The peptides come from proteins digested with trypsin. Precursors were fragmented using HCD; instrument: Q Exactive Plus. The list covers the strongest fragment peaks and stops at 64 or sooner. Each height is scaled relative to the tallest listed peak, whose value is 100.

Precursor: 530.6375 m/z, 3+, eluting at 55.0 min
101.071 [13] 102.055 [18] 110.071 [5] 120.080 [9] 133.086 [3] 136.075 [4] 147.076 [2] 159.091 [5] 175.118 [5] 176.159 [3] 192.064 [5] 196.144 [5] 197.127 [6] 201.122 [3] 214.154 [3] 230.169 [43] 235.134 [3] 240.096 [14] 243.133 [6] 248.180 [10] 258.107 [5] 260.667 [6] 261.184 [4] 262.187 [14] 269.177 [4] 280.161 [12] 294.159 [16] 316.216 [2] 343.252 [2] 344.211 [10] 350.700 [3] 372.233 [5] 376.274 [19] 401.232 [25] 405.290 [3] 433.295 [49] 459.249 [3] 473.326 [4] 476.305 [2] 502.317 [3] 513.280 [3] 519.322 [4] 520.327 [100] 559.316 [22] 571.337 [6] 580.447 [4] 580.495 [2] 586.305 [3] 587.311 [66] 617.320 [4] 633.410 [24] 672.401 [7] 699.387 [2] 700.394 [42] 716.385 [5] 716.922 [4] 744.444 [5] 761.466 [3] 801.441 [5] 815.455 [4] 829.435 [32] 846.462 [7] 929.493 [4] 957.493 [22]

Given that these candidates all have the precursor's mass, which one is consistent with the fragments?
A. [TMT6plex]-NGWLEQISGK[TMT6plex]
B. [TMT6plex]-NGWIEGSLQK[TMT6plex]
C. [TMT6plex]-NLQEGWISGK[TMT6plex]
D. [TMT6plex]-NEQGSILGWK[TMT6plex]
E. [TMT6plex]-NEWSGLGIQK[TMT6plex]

Answer: A, [TMT6plex]-NGWLEQISGK[TMT6plex].

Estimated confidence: very strong
Fragment ions: 101.071 imm Q | 102.055 imm E | 159.091 imm W | 201.122 internal IS | 230.169 tag ion | 240.096 internal EQ-H2O | 243.133 internal LE | 258.107 internal EQ | 260.667 y3++ | 316.216 a1+ | 344.211 b1+ | 372.233 y5-H2O++ | 376.274 y1+ | 401.232 b2+ | 433.295 y2+ | 502.317 y3-H2O+ | 520.327 y3+ | 559.316 a3+ | 587.311 b3+ | 633.410 y4+ | 672.401 a4+ | 700.394 b4+ | 744.444 y5-NH3+ | 761.466 y5+ | 801.441 a5+ | 829.435 b5+ | 929.493 a6+ | 957.493 b6+